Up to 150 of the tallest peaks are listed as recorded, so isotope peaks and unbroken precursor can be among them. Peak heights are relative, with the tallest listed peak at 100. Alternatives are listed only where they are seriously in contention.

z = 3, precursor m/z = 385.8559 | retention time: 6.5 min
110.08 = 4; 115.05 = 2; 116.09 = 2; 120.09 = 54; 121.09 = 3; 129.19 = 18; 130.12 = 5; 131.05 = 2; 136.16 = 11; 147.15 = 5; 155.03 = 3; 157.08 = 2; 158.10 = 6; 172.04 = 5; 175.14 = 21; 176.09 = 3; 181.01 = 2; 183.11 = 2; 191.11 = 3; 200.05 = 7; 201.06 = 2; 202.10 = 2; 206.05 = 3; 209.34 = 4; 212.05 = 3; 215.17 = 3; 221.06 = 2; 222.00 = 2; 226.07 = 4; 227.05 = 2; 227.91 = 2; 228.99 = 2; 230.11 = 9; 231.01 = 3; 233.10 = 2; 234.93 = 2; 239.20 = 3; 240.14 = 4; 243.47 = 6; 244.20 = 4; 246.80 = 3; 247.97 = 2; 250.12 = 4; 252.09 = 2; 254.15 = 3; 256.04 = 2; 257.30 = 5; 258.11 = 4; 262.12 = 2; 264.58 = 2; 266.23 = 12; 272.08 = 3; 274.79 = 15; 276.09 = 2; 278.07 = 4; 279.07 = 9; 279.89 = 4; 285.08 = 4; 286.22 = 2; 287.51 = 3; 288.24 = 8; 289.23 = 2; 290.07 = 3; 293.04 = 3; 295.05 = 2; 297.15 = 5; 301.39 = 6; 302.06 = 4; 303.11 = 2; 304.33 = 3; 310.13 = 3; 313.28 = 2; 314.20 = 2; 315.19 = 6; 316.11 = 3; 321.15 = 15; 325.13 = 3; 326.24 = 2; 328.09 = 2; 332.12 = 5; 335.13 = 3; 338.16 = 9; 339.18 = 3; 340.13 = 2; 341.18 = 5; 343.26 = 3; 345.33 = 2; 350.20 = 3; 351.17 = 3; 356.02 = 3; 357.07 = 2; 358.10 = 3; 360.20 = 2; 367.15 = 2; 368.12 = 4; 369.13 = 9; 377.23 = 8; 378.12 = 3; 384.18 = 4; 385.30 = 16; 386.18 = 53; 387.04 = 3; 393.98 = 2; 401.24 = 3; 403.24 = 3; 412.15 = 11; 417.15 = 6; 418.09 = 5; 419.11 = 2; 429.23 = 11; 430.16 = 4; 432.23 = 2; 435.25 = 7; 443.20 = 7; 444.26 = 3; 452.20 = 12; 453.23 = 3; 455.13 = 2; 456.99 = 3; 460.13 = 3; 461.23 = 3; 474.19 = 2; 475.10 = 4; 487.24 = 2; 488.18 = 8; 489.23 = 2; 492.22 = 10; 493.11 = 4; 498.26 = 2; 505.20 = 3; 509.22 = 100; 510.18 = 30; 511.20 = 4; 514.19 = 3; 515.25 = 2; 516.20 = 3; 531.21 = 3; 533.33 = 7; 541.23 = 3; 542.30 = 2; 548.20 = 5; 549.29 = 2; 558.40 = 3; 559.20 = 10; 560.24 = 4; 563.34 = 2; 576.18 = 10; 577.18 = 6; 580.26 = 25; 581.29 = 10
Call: AKDNFAGNYR (almost certain)
Chemical formula: C50H74N16O16
Calculated mass: 1154.5469 Da
Error: -0.9 ppm
Matched intensity: 39%
Bond coverage: 6 of 9
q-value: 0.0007
From protein: Myosin-binding protein C, slow-type (MYBPC1, Q00872)
Residues: 132-141
Ions assigned: immonium F at 120.09, immonium Y at 136.16, y_1 at 175.14, y_2-17 at 321.15, y_2 at 338.16, b_4-17 at 412.15, b_4 at 429.23, b_4 isotope at 430.16, y_3 at 452.20, y_3 isotope at 453.23, y_4-17 at 492.22, y_4-17 isotope at 493.11, y_4 at 509.22, y_4 isotope at 510.18, b_5-17 at 559.20, b_5-17 isotope at 560.24, b_5 at 576.18, y_5 at 580.26, y_5 isotope at 581.29

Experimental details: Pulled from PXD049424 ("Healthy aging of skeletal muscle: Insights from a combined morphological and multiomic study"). The sample originates from Homo sapiens. The sample: material: skeletal muscle biopsy; clinical group: healthy (no neuromuscular disorder); extract: whole tissue protein lysate, tryptic digest. Digested with trypsin. Data were collected with HCD fragmentation on Orbitrap Fusion Lumos. Fragment m/z values are accurate only to about 0.5.